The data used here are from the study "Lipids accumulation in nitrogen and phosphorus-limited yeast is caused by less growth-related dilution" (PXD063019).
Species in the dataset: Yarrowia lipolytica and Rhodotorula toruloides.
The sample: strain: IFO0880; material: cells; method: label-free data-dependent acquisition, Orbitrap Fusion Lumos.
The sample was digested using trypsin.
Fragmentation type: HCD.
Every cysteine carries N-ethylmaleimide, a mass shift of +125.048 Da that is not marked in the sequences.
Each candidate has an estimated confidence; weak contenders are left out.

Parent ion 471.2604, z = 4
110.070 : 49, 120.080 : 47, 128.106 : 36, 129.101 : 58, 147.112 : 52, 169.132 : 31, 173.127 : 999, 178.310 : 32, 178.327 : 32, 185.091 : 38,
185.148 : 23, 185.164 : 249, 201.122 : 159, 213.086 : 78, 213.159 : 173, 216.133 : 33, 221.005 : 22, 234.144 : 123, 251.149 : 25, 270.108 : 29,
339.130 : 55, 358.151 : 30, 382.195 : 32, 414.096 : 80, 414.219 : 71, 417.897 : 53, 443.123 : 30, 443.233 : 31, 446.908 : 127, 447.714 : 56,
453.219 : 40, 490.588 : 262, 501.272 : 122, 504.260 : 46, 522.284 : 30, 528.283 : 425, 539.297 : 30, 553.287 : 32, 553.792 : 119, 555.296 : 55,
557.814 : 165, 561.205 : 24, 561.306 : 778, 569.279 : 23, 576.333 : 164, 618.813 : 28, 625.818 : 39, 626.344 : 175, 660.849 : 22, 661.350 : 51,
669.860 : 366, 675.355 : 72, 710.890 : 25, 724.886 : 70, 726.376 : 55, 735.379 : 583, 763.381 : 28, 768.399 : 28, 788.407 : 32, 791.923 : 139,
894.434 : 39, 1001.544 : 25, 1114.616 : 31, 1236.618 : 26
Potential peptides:
  SIVLMSHLGRPN(+0.98)GSVVSK (98%)
Mods: deamidation on N12; Formula: C81H140N24O25S; Calculated monoisotopic mass: 1881.0142 Da; Matched intensity: 81%; Bonds covered: 11 of 17; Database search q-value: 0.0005; Source protein: Phosphoglycerate kinase (FGENESH: predicted gene_8.31, A0A061BI85); Residues: 60-77; Neutral mass: 1881.012 Da; Stretches of unproven order: S1-I2, G9-R10, P11-N12, G13-V16
Fragment matches: 110.070 = immonium H; 129.101 = y1-H2O; 147.112 = y1; 173.127 = a2; 185.091 = internal PN(+0.98)-CO; 185.164 = internal IV-CO; 201.122 = b2; 213.086 = internal PN(+0.98); 213.159 = internal IV; 216.133 = y2-H2O; 234.144 = y2; 251.149 = internal HL; 270.108 = internal PN(+0.98)G; 417.897 = y12 3+; 446.908 = y13 3+; 490.588 = y14 3+; 501.272 = y10 2+; 528.283 = y15 3+; 539.297 = b10-NH3 2+; 557.814 = y11 2+; 561.306 = y16 3+; 576.333 = y6; 626.344 = y12 2+; 660.849 = y13-H2O 2+; 661.350 = y13-NH3 2+; 669.860 = y13 2+; 726.376 = y14-H2O 2+; 735.379 = y14 2+; 768.399 = b7; 788.407 = y8; 791.923 = y15 2+; 1001.544 = y10; 1114.616 = y11